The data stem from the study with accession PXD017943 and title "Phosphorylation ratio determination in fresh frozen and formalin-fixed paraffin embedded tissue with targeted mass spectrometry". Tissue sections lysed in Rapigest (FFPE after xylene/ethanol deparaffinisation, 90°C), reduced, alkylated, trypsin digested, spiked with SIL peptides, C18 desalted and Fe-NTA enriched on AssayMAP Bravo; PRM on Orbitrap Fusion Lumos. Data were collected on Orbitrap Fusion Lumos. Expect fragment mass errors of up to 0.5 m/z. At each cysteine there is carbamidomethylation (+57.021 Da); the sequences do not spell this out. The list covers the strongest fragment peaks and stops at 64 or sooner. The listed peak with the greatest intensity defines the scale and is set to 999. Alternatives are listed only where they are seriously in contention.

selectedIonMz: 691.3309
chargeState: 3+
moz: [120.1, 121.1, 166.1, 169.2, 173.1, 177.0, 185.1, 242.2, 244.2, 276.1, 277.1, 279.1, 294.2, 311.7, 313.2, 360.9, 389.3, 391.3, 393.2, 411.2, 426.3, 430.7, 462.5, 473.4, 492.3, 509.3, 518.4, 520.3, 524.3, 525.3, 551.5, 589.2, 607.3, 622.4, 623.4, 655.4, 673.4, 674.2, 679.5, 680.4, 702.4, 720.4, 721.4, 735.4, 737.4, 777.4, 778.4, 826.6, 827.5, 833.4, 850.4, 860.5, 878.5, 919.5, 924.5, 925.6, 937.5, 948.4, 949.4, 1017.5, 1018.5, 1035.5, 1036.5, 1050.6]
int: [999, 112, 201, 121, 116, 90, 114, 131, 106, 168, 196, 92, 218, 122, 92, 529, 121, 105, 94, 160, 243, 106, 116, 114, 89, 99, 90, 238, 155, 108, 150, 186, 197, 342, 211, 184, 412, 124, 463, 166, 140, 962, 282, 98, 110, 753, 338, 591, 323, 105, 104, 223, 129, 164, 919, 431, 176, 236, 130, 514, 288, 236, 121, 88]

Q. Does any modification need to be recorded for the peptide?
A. Yes, the following: phosphorylation on S3 and phosphorylation on S16.

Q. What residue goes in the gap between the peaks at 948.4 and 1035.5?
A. The distance between the peaks is 87.1, which fits the residue mass of serine (S), 87.0.

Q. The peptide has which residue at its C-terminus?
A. Lysine [K].

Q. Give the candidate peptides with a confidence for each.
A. LPS[Phospho]INDLDSIFGPVLS[Phospho]PK
Match probability: 98%

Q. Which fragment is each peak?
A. {"y2": 244.2, "y3": 411.2, "y4": 524.3, "y5": 623.4, "y7": 777.4, "y7^2": 389.3, "y8": 924.5, "b7": 833.4, "b8": 948.4, "b9": 1035.5, "b9^2": 518.4, "y3-H3PO4": 313.2, "y3-H2O": 393.2, "y4-H3PO4": 426.3, "y7-H3PO4": 679.5, "y8-H3PO4": 826.6, "b7-H3PO4": 735.4, "b8-H3PO4": 850.4, "b9-H3PO4": 937.5, "b9-H2O": 1017.5, "b9-H2O^2": 509.3, "b10-H3PO4": 1050.6, "y6^2 or b6^2": 360.9, "y6-H3PO4 or b6-H3PO4": 622.4, "b6-H2O or y6-H2O": 702.4, "y6 or b6": 720.4, "Imm-F": 120.1, "y7-H3PO4+i": 680.4, "y7+i": 778.4, "y8-H3PO4+i": 827.5, "y8+i": 925.6, "b8+i": 949.4, "b9-H2O+i": 1018.5, "b9+i": 1036.5}

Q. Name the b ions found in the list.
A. b7, b8 and b9.

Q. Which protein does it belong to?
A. SH3-containing GRB2-like protein 3-interacting protein 1 (SGIP1, Q9BQI5), residues 285 to 302.

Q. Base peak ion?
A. The annotation at m/z 120.1 is Imm-F, which stands for the immonium ion of phenylalanine.